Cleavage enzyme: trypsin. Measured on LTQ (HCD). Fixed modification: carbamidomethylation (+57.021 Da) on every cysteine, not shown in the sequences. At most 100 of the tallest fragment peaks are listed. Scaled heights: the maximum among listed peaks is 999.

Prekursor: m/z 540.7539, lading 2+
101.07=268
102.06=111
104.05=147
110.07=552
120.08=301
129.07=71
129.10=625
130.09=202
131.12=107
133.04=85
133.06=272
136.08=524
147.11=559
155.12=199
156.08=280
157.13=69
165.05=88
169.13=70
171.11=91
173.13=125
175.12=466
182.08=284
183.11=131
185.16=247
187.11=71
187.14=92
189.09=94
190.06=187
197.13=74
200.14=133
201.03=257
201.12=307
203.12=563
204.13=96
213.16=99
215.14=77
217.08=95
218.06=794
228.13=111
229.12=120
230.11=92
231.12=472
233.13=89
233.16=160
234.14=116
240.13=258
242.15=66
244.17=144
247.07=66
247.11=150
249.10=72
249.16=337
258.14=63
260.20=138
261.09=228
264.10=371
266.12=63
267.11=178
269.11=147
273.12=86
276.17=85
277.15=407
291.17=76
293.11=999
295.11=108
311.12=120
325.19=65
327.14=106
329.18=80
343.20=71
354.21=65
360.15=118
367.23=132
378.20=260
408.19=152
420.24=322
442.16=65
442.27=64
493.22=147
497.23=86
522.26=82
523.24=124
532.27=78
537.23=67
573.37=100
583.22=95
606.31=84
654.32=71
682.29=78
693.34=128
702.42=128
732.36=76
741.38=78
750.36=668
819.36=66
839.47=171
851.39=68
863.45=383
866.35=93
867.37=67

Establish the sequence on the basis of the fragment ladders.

From precursor m/z 540.7539 and charge 2+, the neutral mass comes to 1079.493 Da.

y series, read from the C-terminus, starting from water plus a proton (19.018):
y1 147.11: +128.09 = K
y2 204.13: +57.02 = G
y3 291.17: +87.04 = S
y4 378.20: +87.03 = S
y5 493.22: +115.02 = D
y6 606.31: +113.09 = L/I
y7 693.34: +87.03 = S
y8 750.36: +57.02 = G
y9 863.45: +113.09 = L/I
Gap from the last y ion to MH+: 217.05 = maybe C(+57.02) + G; order not shown

These steps get as far as [gap 217.05]LGSLDSSGK, leaving the gaps open. Each L may be isoleucine.

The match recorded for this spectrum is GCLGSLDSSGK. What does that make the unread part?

217.05: GC(+57.02), 217.052 by calculation
Peptide mass: 1079.492 Da (calculated).

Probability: 99%
Peak identities:
* 129.10 = y1-H2O
* 130.09 = y1-NH3
* 133.04 = C(cam) immonium
* 147.11 = y1
* 187.11 = y2-NH3
* 190.06 = a2
* 204.13 = y2
* 218.06 = b2
* 240.13 = int(LGS-H2O)
* 258.14 = int(LGS)
* 291.17 = y3
* 378.20 = y4
* 493.22 = y5
* 606.31 = y6
* 693.34 = y7
* 732.36 = y8-H2O
* 750.36 = y8
* 863.45 = y9